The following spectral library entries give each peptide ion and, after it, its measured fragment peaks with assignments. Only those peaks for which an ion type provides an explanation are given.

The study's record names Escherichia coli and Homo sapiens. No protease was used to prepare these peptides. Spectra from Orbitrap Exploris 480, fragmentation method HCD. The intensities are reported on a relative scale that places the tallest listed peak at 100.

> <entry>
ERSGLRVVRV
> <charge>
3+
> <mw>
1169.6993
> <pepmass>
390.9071
mass/charge | norm. int. | label
112.087 | 21 | imm R-NH3
118.086 | 13 | y1
257.160 | 11 | y2-NH3
263.143 | 12 | b5-H2O 2+
269.124 | 18 | b2-NH3
274.186 | 20 | y2
286.151 | 17 | b2
306.202 | 13 | y5-NH3 2+
347.894 | 94 | y9 3+
350.196 | 30 | b6 2+
373.255 | 59 | y3
384.903 | 66 | precursor-H2O 3+
399.774 | 15 | y7 2+
430.199 | 36 | b4
434.276 | 24 | y8-H2O 2+
443.285 | 100 | y8 2+
449.268 | 25 | b8 2+
472.326 | 48 | y4
512.824 | 16 | y9-NH3 2+
515.298 | 24 | a5
518.804 | 21 | b9-NH3 2+
543.298 | 29 | b5
611.401 | 33 | y5-NH3
682.366 | 16 | b6-NH3
$$$$
Reliability: high, 99%

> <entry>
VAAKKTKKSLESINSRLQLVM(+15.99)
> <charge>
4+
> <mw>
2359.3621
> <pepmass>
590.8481
mass/charge | norm. int. | label
143.118 | 8 | a2
166.053 | 100 | y1
171.113 | 11 | b2
200.139 | 6 | int. AK
201.123 | 7 | y2-CH4SO
242.150 | 3 | b3
265.122 | 13 | y2
428.296 | 3 | b8 2+
528.354 | 5 | b10 2+
574.848 | 11 | precursor-CH4SO 4+
575.100 | 11 | precursor-CH4SO 4+ M+1
581.348 | 4 | b16 3+
592.873 | 7 | b11 2+
599.392 | 4 | b6
619.041 | 3 | b17 3+
636.390 | 6 | b12 2+
661.730 | 59 | b18 3+
684.424 | 4 | b13-NH3 2+
692.928 | 5 | b13 2+
693.430 | 7 | b13 2+ M+1
699.426 | 39 | b19 3+
732.449 | 9 | b20 3+
871.518 | 3 | b16 2+
912.530 | 4 | y8-CH4SO
928.062 | 4 | b17 2+
983.586 | 3 | b18-NH3 2+
992.092 | 23 | b18 2+
1040.125 | 2 | b19-NH3 2+
1048.640 | 22 | b19 2+
$$$$
Reliability: high, 99%

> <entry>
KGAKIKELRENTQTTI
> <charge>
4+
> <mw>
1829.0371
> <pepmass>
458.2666
mass/charge | norm. int. | label
132.102 | 100 | y1
215.139 | 10 | y2-H2O
233.150 | 32 | y2
240.134 | 7 | b3-NH3
257.162 | 8 | b3
305.209 | 7 | b6-NH3 2+
370.245 | 9 | int. GAKI
385.256 | 12 | b4
423.252 | 8 | b11 3+
498.345 | 8 | b5
499.625 | 33 | b13 3+
533.308 | 8 | b14 3+
625.863 | 9 | b11-NH3 2+
634.379 | 16 | b11 2+
675.898 | 19 | b12-H2O 2+
676.391 | 32 | b12-NH3 2+
684.896 | 58 | b12 2+
739.925 | 7 | b13-H2O 2+
740.417 | 7 | b13-NH3 2+
740.926 | 13 | b13-NH3 2+ M+1
748.933 | 72 | b13 2+
790.448 | 48 | b14-H2O 2+
790.949 | 54 | b14-NH3 2+
799.456 | 22 | b14 2+
$$$$
Reliability: high, 99%

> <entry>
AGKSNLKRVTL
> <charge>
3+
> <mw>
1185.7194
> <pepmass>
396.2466
mass/charge | norm. int. | label
120.081 | 13 | b3-H2O 2+
129.066 | 11 | b2
132.102 | 13 | y1
233.150 | 8 | y2
239.149 | 4 | b3-H2O
240.134 | 7 | b3-NH3
365.254 | 3 | y6 2+
372.568 | 27 | y10 3+
390.245 | 5 | precursor-H2O 3+
422.277 | 4 | y7 2+
458.234 | 8 | b5
465.790 | 45 | y8 2+
488.320 | 21 | y4
519.318 | 5 | b10-H2O 2+
528.321 | 5 | b10 2+
528.819 | 6 | b10 2+ M+1
529.837 | 28 | y9 2+
549.345 | 7 | y10-H2O 2+
549.839 | 14 | y10-NH3 2+
558.350 | 100 | y10 2+
616.414 | 24 | y5
729.505 | 6 | y6
843.542 | 10 | y7
913.557 | 7 | y8-NH3
930.571 | 24 | y8
$$$$
Reliability: high, 99%

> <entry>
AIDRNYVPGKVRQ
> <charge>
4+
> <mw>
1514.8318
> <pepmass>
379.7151
mass/charge | norm. int. | label
127.087 | 1 | int. PG-CO
136.076 | 20 | imm Y
147.077 | 2 | y1
155.082 | 3 | int. PG
157.133 | 52 | a2
185.128 | 6 | b2
186.125 | 3 | int. GK
257.163 | 1 | y4-NH3 2+
272.136 | 1 | int. DR
283.177 | 3 | int. PGK
294.185 | 2 | y5 2+
303.177 | 3 | y2
334.200 | 6 | y6-NH3 2+
342.711 | 67 | y6 2+
382.244 | 2 | int. VPGK
385.220 | 2 | y3-NH3
386.178 | 12 | int. DRN
392.247 | 2 | y7 2+
402.244 | 10 | y3
406.237 | 2 | y10 3+
406.571 | 3 | y10 3+ M+1
434.217 | 2 | int. RNY
441.297 | 1 | int. GKVR
444.578 | 12 | y11 3+
456.256 | 2 | b4
482.273 | 2 | y12 3+
482.607 | 3 | y12 3+ M+1
499.265 | 3 | int. IDRN
530.341 | 9 | y4
538.345 | 5 | int. PGKVR
549.242 | 48 | int. DRNY
553.274 | 1 | b5-NH3
570.305 | 7 | b5
587.362 | 39 | y5
667.389 | 8 | y6-NH3
684.415 | 100 | y6
$$$$
Reliability: high, 99%